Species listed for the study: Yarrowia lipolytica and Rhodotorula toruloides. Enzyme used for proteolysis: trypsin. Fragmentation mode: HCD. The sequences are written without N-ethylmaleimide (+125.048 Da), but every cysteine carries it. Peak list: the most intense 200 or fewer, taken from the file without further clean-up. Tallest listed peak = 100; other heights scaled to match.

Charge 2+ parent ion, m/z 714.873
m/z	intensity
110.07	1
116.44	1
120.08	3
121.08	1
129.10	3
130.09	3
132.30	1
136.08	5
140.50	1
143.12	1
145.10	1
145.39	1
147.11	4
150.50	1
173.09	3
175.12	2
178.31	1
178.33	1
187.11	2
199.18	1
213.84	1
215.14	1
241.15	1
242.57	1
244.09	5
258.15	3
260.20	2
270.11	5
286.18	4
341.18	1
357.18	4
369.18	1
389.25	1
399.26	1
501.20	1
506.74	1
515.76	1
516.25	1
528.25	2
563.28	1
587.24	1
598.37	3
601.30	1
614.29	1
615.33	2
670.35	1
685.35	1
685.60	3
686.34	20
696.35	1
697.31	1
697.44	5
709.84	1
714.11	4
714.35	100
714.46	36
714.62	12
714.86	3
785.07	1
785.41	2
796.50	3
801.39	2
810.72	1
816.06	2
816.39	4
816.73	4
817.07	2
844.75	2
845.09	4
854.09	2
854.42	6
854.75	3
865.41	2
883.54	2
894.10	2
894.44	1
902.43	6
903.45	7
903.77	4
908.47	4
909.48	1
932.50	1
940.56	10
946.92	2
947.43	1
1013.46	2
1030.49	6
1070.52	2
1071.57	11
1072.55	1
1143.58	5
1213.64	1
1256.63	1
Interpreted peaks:
  147.11 y1
  260.20 y2
  686.34 y5
  801.39 y6
  902.43 y7
  1030.49 y8
  1143.58 y9
  173.09 b2
  286.18 b3
  399.26 b4
  129.10 y1-H2O
  130.09 y1-NH3
  1013.46 y8-NH3
  506.74 y8-H2O^2
  563.28 y9-H2O^2
  145.10 a2
Call: TALLQTDCPTLK
Certainty: 99%
Competing matches: nothing close
Mods: only the fixed ones; Calculated monoisotopic mass: 1427.7330 Da; Intensity explained: 16%; Bond coverage: 8 of 11; Neutral mass: 1427.731 Da; Order taken from the database: T1-A2, C8-T10
Further peaks fit a co-eluting peptide: DAGLMGSVVVQRPV, 2+, precursor 714.39. Ions: y2 215.14, b3 244.09, b4 357.18, y5 598.37, y6 697.44, y7 796.50, y8 883.54, y9 940.56, b12 1213.64